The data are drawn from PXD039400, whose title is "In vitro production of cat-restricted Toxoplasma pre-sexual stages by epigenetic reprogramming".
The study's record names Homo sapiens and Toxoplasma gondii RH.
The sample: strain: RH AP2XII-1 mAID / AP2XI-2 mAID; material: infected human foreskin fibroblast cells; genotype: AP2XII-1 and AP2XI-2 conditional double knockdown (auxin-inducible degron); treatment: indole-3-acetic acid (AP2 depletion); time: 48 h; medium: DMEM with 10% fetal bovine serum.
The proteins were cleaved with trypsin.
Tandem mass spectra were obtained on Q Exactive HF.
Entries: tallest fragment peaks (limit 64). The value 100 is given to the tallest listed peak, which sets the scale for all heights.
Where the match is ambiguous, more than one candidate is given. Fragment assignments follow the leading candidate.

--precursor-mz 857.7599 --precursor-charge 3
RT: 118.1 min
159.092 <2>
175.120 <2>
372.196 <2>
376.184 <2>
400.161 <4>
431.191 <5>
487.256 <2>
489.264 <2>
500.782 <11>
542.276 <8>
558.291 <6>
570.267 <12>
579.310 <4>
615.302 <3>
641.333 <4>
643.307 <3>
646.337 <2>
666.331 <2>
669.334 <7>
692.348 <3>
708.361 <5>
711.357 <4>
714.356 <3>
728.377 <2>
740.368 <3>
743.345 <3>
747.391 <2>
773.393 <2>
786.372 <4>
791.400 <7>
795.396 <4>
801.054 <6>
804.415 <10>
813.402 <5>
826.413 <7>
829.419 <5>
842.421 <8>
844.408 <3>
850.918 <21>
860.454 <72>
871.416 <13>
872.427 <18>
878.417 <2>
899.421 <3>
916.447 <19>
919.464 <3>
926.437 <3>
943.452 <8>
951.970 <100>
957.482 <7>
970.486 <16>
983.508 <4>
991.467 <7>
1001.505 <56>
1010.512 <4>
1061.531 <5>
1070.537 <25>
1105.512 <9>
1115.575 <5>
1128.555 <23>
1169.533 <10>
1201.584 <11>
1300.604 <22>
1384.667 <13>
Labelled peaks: {"y1": 175.120, "int FDH": 400.161, "y8++": 500.782, "y9++": 558.291, "b5": 570.267, "y11++": 666.331, "b6": 669.334, "y12-NH3++": 714.356, "b7": 740.368, "b14++": 786.372, "y13++": 791.400, "y20+++": 801.054, "y15++": 916.447, "y16-NH3++": 943.452, "y16++": 951.970, "y8-NH3": 983.508, "y17++": 1001.505, "y18-NH3++": 1061.531, "y9": 1115.575}
Call: AVFDHVASYHLTDDAREEVLQR
Chance of being right: 90%
Alternatives: none found
PTMs: none | Mass error: +2.5 ppm | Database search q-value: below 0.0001 | Neutral mass: 2570.258 Da